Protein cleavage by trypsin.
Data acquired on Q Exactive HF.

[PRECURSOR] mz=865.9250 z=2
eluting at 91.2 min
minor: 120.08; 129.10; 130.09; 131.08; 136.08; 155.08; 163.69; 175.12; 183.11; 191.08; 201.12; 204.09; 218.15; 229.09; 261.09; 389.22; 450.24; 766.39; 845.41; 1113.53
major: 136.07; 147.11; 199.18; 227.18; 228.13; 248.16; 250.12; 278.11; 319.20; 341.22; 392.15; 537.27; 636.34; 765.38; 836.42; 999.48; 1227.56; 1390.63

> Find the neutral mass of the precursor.
Taking the proton mass 1.00728 off the m/z and then multiplying by 2 gives 1729.835 Da.

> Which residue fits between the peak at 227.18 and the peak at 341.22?
The two peaks differ by 114.04; this matches asparagine (N), residue mass 114.04.

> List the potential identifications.
1. LLNYNNYAEVSMATK	0.99

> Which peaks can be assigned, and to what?
129.10 y(1)-H2O, 130.09 y(1)-NH3, 136.07 immonium Y, 147.11 y(1), 199.18 a(2), 227.18 b(2), 228.13 internal LN, 229.09 internal NN, 248.16 y(2), 250.12 internal NY-CO, 278.11 internal NY, 319.20 y(3), 341.22 b(3), 392.15 internal NYN, 450.24 y(4), 537.27 y(5), 636.34 y(6), 765.38 y(7), 836.42 y(8), 999.48 y(9), 1113.53 y(10), 1227.56 y(11), 1390.63 y(12)

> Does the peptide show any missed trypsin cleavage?
There are none.

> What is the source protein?
oligopeptidase A (LOC100776634, I1J4X9), residues 365 to 379 (other genes whose proteins hold it: 1).

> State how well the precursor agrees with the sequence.
From the calculated m/z, 865.9245, an error of +0.5 ppm follows.

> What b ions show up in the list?
b2 and b3.